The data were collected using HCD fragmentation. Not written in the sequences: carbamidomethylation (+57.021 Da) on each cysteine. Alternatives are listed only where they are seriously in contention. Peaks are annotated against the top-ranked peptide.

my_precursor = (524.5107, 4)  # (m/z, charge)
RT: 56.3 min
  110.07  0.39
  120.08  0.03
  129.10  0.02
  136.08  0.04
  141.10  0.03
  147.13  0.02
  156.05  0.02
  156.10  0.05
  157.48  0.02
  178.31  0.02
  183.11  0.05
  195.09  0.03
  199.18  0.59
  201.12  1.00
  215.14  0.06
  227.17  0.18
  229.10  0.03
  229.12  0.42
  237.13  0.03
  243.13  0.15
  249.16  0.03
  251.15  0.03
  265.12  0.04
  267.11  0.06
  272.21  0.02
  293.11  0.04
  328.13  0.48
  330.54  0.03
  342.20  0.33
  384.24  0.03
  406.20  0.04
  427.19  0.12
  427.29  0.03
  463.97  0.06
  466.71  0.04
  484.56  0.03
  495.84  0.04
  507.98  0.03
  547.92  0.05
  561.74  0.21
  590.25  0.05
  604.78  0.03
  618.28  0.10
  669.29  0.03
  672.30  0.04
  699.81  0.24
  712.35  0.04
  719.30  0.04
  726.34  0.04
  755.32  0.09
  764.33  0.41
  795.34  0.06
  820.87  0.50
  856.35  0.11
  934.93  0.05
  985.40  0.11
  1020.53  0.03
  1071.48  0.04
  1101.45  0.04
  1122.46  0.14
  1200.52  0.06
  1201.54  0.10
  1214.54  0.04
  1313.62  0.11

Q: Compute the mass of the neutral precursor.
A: Using (m/z − 1.00728) × 4, the mass is 2094.014 Da.

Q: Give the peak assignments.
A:
y3 328.13
y4 427.19
y5 590.25
y6 719.30
y7 856.35
y8 985.40
y9 1122.46
y9++ 561.74
y10++ 618.28
y11++ 699.81
y12++ 764.33
y13++ 820.87
y15++ 934.93
b2 227.17
b3 342.20
y12-H2O++ 755.32
a2 199.18
int(HG) 195.09
int(LD-CO) 201.12
int(LE-CO) 215.14
int(LD) 229.12
int(VH) 237.13
int(LE) 243.13
int(IH) 251.15
int(EY-CO) 265.12
int(HE) 267.11
int(EY) 293.11
int(LEY) 406.20
imm H 110.07
imm Y 136.08

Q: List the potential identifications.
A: ILDILEYIHEHEYVHGD
Certainty: 0.99

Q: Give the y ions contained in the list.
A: y3, y4, y5, y6, y7, y8, y9, y10, y11, y12, y13 and y15.

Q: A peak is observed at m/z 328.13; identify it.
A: m/z 328.13, ion y3, the last 3 residues (HGD), charge 1+.

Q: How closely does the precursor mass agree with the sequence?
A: The computed m/z is 524.5087; the error is therefore +3.8 ppm.

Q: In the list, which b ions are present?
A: b2 and b3.